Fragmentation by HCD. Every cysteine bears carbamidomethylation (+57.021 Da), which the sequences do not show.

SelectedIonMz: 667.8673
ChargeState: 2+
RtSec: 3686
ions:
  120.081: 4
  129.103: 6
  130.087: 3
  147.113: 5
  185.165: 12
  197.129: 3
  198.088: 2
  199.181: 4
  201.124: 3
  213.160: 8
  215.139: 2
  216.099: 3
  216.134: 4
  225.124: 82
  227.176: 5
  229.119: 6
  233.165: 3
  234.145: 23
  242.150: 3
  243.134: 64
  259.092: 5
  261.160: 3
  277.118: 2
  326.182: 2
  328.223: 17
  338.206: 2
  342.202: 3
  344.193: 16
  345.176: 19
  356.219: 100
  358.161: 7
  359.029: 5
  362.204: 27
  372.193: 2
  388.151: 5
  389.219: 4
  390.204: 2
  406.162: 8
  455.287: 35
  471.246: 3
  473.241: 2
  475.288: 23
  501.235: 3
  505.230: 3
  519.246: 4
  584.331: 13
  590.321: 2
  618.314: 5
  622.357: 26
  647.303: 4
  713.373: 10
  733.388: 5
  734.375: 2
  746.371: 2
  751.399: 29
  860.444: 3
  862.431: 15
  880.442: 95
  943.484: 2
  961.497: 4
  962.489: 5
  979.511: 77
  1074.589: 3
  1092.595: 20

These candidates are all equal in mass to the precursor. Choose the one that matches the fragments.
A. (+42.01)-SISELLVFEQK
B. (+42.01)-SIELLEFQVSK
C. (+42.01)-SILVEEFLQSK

C
Matches (b and y ions) = 3 for A, 4 for B and 15 for C.

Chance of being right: 99%
Marked peaks: y1 = 147.113, y2 = 234.145, y3 = 362.204, y4 = 475.288, y5 = 622.357, y6 = 751.399, y7 = 880.442, y8 = 979.511, y9 = 1092.595, b2 = 243.134, b3 = 356.219, b4 = 455.287, b5 = 584.331, b6 = 713.373, b7 = 860.444, y1-H2O = 129.103, y1-NH3 = 130.087, y2-H2O = 216.134, y3-H2O = 344.193, y3-NH3 = 345.176, y6-H2O = 733.388, y6-NH3 = 734.375, y7-H2O = 862.431, y8-H2O = 961.497, y8-NH3 = 962.489, y9-H2O = 1074.589, b2-H2O = 225.124, b3-H2O = 338.206, a2 = 215.139, a3 = 328.223, internal-LV-CO = 185.165, internal-QS-H2O = 198.088, internal-IL-CO = 199.181, internal-VE-CO = 201.124, internal-LV = 213.160, internal-QS = 216.099, internal-IL = 227.176, internal-VE = 229.119, internal-FL-CO = 233.165, internal-LQ = 242.150, internal-EE = 259.092, internal-FL = 261.160, internal-EF = 277.118, internal-LVE = 342.202, internal-VEE = 358.161, internal-EFL-H2O = 372.193, internal-EEF-H2O = 388.151, internal-FLQ = 389.219, internal-EFL = 390.204, internal-EEF = 406.162, internal-LVEE = 471.246, internal-VEEF = 505.230, internal-EEFL = 519.246, immonium F = 120.081